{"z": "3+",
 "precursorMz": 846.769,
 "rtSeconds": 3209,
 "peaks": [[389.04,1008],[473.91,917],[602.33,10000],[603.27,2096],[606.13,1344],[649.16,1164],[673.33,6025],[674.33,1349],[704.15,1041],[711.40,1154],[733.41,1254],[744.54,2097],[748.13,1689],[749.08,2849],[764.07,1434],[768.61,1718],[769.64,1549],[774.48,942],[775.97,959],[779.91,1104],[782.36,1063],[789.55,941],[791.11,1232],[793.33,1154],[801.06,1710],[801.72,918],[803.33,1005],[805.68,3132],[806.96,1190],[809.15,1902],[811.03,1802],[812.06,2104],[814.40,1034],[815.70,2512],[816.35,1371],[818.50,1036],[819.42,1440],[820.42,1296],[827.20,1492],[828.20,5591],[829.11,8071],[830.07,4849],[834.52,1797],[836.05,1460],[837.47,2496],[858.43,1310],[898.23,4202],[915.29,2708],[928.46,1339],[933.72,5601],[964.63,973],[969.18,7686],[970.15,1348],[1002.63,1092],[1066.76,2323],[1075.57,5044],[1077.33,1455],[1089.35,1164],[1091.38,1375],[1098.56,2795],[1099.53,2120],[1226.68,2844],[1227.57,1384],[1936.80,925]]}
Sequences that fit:
#1 FAAVPSGGGAIAVGAPAAASGGGAAPAAESK - 90%
PTMs: none
Chemical formula: C110H176N32O37
Share of listed intensity explained: 47%
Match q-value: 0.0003
Neutral mass: 2537.285 Da
Peak assignments: 389.04 is b4; 602.33 is y6; 603.27 is y6 13C; 673.33 is y7; 674.33 is y7 13C; 733.41 is b18²⁺; 744.54 is y8 or b9; 805.68 is y20²⁺; 858.43 is y10; 898.23 is y22²⁺ or b23²⁺; 915.29 is y11; 928.46 is b11; 933.72 is b24²⁺; 969.18 is b25²⁺; 1002.63 is y12; 1066.76 is y27-H2O²⁺; 1075.57 is y27²⁺; 1098.56 is b13; 1099.53 is b13 13C; 1226.68 is b15; 1227.57 is b15 13C

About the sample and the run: Protein cleavage by trypsin. Acquired with CID fragmentation. Expect fragment mass errors of up to 0.5 m/z.